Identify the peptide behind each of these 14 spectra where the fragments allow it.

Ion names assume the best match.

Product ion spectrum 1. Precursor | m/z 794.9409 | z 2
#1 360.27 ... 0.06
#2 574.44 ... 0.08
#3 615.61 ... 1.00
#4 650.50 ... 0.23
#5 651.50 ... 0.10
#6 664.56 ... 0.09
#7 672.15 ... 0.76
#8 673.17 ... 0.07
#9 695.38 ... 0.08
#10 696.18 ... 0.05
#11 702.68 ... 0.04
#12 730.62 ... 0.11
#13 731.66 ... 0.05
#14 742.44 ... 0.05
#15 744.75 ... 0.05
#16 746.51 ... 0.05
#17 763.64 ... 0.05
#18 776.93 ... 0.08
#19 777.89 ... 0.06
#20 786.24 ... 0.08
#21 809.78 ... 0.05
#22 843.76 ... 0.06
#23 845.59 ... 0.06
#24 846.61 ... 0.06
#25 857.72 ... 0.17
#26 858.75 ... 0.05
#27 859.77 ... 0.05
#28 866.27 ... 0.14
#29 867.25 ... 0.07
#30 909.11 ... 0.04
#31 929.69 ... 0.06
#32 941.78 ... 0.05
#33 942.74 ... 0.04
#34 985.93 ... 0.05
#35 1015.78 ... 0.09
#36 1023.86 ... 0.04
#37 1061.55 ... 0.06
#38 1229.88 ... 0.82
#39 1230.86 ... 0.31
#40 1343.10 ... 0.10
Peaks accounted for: 574.44 is y6+, 730.62 is y8+, 843.76 is y9+, 1229.88 is y12+, 615.61 is y12++, 1343.10 is y13+, 672.15 is y13++, 360.27 is b3+, 746.51 is b6+, 1015.78 is b9+, 786.24 is parent-H2O++, 731.66 is y8+ 13C, 1230.86 is y12+ 13C
Best hit: FVLPAW(diox)LGVGAGLEK
P(correct): 0.90
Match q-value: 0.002

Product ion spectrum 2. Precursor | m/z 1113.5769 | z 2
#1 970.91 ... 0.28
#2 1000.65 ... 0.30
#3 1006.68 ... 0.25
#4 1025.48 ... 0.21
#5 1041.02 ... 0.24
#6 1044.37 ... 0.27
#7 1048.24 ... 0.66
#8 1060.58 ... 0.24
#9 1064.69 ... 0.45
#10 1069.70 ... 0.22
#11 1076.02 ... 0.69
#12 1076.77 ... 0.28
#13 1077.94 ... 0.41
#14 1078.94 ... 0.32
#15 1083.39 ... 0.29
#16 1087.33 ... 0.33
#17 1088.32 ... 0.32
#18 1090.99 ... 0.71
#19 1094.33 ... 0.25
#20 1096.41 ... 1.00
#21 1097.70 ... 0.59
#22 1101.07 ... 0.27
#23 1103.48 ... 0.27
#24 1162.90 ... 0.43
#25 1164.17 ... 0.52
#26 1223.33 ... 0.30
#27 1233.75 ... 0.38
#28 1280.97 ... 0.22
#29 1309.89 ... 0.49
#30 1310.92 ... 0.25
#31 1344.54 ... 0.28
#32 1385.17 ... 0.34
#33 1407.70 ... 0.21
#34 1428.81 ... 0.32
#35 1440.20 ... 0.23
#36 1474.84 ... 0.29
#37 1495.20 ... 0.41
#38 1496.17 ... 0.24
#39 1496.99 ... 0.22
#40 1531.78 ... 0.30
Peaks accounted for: nothing assigned
Best hit: no reliable match

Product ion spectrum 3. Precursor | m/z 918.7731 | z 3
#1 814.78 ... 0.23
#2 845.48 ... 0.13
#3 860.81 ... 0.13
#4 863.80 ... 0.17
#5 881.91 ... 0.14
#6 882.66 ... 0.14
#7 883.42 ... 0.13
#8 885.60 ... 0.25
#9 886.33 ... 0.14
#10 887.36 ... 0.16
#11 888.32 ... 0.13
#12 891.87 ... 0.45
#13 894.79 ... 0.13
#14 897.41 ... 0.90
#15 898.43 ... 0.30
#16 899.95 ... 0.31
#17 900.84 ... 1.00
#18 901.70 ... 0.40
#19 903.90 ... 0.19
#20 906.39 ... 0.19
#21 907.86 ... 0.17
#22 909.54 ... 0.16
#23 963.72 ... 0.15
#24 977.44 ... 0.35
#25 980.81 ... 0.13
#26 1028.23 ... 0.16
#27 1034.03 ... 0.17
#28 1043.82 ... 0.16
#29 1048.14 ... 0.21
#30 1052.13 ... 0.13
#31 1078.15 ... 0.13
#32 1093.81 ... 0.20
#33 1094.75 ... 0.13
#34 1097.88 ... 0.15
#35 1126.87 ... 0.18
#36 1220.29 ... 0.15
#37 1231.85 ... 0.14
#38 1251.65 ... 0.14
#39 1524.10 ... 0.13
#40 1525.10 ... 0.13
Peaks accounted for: nothing assigned
Best hit: unassigned

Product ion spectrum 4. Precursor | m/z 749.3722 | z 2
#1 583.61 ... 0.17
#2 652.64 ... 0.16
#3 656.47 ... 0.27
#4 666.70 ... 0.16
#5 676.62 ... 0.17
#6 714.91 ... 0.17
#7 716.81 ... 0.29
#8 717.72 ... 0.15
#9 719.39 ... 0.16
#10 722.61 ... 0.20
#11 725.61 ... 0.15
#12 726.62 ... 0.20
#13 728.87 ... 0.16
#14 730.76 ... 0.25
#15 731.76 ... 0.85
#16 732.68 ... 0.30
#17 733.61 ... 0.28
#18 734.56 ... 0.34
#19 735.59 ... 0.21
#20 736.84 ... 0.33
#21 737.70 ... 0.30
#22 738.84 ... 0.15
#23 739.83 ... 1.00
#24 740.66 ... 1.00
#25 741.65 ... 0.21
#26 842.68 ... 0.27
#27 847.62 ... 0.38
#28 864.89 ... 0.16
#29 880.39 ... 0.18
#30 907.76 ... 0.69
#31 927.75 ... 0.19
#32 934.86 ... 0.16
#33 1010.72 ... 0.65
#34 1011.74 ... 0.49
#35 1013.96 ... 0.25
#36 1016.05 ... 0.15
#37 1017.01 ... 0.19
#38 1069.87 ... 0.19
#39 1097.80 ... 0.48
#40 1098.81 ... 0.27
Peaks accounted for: 847.62 is y8+, 1010.72 is y9+, 1011.74 is y9+ 13C
Best hit: M(diox)PNIYNSLTVTGR
P(correct): 0.40

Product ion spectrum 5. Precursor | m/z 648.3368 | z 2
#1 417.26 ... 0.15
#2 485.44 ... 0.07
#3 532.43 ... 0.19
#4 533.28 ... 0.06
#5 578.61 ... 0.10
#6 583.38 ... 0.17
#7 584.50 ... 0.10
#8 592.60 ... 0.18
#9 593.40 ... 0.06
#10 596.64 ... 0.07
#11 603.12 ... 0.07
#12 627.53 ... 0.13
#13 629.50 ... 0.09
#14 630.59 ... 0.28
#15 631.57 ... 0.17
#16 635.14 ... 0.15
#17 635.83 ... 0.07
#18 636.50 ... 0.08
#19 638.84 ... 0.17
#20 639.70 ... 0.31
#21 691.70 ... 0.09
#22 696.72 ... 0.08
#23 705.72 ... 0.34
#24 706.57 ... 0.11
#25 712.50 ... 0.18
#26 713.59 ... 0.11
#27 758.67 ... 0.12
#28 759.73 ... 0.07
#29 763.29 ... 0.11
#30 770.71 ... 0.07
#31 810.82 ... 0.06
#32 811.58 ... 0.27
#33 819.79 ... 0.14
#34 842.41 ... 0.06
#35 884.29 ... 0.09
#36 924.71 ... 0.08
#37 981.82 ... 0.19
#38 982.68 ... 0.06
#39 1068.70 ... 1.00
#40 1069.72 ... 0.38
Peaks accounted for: 583.38 is y4+, 712.50 is y5+, 811.58 is y6+, 924.71 is y7+, 1068.70 is y9+, 485.44 is b5+, 584.50 is b6+, 639.70 is parent-H2O++, 1069.72 is y9+ 13C
Best hit: NISGLVEW(diox)FAK
P(correct): 0.85
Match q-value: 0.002
Protein: Sucrose synthase (SUS, D8S781)

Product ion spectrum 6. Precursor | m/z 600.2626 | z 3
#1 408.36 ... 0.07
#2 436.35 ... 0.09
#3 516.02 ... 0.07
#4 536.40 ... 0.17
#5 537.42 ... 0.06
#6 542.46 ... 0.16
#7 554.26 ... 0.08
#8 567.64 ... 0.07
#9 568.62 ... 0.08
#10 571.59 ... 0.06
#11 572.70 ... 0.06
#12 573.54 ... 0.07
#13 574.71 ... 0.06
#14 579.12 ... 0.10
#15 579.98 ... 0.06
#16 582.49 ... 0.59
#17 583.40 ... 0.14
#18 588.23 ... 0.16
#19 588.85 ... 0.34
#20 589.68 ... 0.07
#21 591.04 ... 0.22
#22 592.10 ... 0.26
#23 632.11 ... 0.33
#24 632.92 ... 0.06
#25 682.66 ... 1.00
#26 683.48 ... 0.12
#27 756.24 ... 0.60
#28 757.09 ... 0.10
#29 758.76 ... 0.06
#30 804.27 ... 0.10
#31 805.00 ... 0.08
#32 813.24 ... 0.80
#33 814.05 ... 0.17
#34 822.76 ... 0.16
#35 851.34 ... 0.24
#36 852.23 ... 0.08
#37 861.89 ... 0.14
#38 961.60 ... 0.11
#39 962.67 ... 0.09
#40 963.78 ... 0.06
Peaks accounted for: nothing assigned
Best hit: no confident match

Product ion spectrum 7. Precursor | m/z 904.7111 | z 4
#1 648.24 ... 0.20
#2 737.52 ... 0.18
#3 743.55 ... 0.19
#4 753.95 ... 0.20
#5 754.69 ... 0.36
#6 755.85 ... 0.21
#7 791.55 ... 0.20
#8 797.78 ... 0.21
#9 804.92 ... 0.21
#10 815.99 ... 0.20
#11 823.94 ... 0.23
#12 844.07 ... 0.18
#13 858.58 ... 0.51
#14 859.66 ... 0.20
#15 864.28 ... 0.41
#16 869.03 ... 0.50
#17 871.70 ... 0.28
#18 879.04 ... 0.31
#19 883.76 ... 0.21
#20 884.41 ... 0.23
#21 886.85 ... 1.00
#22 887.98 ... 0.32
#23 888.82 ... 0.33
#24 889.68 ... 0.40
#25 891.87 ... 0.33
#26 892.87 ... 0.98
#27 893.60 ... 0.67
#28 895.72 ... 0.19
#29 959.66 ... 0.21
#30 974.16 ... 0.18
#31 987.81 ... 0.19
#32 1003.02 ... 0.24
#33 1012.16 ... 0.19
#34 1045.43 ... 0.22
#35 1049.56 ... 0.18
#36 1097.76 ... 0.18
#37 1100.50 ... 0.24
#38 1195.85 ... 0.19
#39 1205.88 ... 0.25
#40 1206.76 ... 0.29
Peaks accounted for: 858.58 is y7+, 959.66 is y8+, 893.60 is b16++, 737.52 is b7+ or y14++, 859.66 is y7+ 13C
Best hit: IQSVPLVIGQFIEM(ox)VDQNNGIVGSTTGSNYYVR with an M+1 precursor
P(correct): 0.50
Could also be: IQSVPLVIGQFIEM(ox)VDQNN(deam)GIVGSTTGSNYYVR (prob. 0.05)
Deamidation and a 13C precursor both add about 1 Da.

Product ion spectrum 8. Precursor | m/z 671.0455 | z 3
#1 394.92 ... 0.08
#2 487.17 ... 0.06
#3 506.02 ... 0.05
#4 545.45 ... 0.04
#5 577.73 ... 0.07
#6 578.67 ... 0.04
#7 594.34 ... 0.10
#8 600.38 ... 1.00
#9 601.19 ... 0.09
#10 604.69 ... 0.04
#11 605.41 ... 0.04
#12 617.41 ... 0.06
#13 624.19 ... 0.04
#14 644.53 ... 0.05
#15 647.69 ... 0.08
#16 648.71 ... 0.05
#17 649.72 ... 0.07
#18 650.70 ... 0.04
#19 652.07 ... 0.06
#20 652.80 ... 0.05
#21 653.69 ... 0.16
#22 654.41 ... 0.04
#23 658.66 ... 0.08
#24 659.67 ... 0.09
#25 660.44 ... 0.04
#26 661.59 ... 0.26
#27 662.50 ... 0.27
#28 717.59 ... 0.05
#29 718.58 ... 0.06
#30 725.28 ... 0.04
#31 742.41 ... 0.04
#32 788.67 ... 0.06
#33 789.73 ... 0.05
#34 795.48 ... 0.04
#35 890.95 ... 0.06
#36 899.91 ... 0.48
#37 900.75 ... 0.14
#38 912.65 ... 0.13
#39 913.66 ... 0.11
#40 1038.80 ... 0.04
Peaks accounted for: 594.34 is y5+, 394.92 is y7++, 899.91 is y17++, 600.38 is y17+++
Best hit: VIPAKPFTPSPSPPPPQPR with an M+1 precursor
P(correct): 0.20
Could also be: VIPAKPFTPSPSPPPQPPR with an M+1 precursor (prob. 0.15)
More than one sequence is compatible with the scan.

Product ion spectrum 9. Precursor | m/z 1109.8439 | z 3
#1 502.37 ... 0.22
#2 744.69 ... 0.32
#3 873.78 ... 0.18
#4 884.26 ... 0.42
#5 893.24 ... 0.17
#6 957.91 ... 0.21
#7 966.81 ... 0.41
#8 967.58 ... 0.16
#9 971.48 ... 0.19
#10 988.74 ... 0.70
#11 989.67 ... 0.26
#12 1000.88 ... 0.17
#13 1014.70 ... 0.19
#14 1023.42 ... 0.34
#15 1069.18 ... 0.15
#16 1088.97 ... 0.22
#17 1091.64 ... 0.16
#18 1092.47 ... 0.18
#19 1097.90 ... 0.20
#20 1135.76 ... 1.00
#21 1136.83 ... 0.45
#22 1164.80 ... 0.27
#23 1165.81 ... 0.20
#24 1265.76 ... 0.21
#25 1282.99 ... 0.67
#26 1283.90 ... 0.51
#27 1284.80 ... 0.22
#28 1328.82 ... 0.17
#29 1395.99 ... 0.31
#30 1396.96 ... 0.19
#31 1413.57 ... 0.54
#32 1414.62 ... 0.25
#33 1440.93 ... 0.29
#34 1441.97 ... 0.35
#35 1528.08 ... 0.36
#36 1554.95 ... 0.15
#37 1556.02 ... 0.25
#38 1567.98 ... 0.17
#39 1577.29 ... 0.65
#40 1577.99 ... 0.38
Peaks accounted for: 744.69 is y6+, 873.78 is y7+, 988.74 is y8+, 1135.76 is y9+, 1282.99 is y10+, 1395.99 is y11+, 1164.80 is b11+, 1440.93 is b13+, 1556.02 is b14+, 1528.08 is b26++, 1577.29 is b27++, 1265.76 is y10-NH3+, 1014.70 is b18-H2O++, 989.67 is y8+ 13C, 1136.83 is y9+ 13C, 1165.81 is b11+ 13C, 1396.96 is y11+ 13C
Best hit: SLGNQDFTDADYLN(deam)TEFLFFDENQDLVR
P(correct): 0.55
Could also be: SLGN(deam)QDFTDADYLNTEFLFFDENQDLVR (prob. 0.10); SLGNQ(deam)DFTDADYLNTEFLFFDENQDLVR (prob. 0.05)
Positional isomers that this scan does not fully resolve.

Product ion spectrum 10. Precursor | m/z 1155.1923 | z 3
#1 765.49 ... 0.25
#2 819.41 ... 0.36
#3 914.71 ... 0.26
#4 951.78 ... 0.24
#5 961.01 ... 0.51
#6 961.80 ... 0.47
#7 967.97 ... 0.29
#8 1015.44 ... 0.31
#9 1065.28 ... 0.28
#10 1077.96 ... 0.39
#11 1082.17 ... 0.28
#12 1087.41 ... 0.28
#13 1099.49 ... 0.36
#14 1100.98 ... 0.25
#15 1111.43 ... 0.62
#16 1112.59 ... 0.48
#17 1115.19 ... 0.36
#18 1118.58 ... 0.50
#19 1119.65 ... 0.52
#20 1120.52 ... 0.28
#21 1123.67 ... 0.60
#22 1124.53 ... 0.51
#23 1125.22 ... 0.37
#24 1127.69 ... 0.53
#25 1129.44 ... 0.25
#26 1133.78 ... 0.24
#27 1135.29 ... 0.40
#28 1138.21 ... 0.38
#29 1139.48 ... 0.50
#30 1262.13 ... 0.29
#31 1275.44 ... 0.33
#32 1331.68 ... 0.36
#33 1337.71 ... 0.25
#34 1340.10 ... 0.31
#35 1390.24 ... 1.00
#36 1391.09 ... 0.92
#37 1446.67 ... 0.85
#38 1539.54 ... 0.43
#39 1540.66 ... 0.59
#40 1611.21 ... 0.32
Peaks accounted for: nothing assigned
Best hit: unidentified

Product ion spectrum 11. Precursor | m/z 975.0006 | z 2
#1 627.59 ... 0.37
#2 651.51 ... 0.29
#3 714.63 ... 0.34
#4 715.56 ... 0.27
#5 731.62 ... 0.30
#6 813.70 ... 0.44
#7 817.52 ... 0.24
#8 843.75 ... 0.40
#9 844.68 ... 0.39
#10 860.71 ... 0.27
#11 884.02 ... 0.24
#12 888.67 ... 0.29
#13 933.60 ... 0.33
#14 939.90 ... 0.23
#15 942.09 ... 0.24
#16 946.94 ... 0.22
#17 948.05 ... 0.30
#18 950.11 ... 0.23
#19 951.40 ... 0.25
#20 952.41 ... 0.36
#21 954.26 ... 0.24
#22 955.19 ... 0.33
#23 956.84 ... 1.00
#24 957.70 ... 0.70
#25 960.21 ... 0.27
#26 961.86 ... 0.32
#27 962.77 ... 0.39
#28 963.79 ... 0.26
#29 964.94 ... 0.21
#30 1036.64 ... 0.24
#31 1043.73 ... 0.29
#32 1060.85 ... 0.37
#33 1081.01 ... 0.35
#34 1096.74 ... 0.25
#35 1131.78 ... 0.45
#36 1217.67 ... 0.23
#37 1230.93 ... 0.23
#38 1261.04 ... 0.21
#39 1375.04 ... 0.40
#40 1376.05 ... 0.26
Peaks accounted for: 731.62 is y6+, 860.71 is y7+, 1060.85 is y9+, 1131.78 is y10+, 817.52 is b8+, 888.67 is b9+, 1217.67 is b12+, 1043.73 is y9-NH3+
Best hit: ALIDSTSEASLENETIVR with an M+1 precursor
P(correct): 0.60

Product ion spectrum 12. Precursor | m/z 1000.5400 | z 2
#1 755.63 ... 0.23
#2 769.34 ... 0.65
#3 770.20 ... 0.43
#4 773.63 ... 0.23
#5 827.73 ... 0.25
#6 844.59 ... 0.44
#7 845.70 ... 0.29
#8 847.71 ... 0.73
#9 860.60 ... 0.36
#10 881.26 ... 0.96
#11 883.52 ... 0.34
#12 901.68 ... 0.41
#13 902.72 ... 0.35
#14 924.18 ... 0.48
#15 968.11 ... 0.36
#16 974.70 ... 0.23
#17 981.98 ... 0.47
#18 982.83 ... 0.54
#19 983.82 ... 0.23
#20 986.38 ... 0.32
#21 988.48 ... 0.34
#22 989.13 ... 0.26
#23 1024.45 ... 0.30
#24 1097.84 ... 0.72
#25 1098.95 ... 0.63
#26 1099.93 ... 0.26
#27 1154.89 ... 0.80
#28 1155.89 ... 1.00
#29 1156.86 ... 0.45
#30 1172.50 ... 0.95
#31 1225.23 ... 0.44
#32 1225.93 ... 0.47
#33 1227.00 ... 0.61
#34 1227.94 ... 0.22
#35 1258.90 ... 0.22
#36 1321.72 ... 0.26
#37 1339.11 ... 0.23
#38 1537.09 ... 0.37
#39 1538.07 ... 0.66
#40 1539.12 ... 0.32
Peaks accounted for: 1097.84 is y10+, 1154.89 is y11+, 1225.93 is y12+, 1339.11 is y13+, 1537.09 is y15+, 769.34 is y15++, 773.63 is b7+, 844.59 is b8+, 901.68 is b9+, 1258.90 is b12+, 755.63 is b7-H2O+, 827.73 is b8-NH3+, 845.70 is b8+ 13C, 1098.95 is y10+ 13C
Best hit: SFQVPTLAGPPYPQASLPK with an M+2 precursor
P(correct): 0.85
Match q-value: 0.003

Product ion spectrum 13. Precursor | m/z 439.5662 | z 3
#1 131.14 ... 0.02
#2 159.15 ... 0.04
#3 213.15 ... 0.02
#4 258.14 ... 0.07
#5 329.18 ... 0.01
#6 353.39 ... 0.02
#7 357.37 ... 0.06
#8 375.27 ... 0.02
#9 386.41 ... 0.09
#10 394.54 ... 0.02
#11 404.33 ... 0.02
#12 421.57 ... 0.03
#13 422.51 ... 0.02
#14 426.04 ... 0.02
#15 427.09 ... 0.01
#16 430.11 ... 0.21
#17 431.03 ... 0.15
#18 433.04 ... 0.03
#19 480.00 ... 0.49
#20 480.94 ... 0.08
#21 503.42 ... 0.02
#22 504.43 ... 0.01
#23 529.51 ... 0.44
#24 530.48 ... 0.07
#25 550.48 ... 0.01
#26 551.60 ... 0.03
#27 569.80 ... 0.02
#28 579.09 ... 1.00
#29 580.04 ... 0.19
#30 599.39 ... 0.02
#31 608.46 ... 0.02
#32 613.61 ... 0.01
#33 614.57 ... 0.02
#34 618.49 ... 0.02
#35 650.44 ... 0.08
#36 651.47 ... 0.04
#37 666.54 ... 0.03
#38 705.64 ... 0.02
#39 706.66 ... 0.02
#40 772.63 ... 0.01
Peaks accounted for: 480.00 is y8++, 529.51 is y9++, 353.39 is y9+++, 579.09 is y10++, 386.41 is y10+++, 159.15 is b2+, 258.14 is b3+, 357.37 is b4+, 433.04 is parent-H2O+++
Best hit: SAVVPDHYLASR with an M+2 precursor
P(correct): 0.99
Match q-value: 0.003

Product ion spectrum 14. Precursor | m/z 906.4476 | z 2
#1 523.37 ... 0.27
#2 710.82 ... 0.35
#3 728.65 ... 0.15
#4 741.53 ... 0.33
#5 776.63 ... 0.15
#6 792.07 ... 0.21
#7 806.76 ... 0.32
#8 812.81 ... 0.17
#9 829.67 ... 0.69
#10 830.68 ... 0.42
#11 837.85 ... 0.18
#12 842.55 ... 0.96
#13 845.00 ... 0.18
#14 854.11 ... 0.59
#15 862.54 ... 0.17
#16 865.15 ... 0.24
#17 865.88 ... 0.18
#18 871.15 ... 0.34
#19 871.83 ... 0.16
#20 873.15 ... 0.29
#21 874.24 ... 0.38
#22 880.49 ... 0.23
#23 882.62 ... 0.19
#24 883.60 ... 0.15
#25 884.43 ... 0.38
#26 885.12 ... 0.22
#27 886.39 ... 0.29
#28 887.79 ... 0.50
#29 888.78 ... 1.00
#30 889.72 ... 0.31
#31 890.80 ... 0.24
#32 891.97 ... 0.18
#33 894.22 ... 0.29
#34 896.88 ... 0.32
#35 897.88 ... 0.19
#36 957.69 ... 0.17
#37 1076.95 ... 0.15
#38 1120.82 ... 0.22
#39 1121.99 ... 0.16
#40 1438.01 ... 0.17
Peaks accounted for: 829.67 is y7+, 957.69 is y8+, 1120.82 is y9+, 1438.01 is b12+, 896.88 is parent-H2O++, 830.68 is y7+ 13C, 1121.99 is y9+ 13C
Best hit: TVVEDFYKPENDINK with an M+1 precursor
P(correct): 0.40

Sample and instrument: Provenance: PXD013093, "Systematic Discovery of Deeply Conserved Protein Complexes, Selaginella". This one is from Selaginella moellendorffii. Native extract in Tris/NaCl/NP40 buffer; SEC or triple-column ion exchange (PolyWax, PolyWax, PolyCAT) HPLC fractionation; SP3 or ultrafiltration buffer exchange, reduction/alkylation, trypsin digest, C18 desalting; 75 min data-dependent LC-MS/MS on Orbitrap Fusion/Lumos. Digest: trypsin. The spectra were recorded on Orbitrap Fusion Lumos. Expect fragment mass errors of up to 0.5 m/z.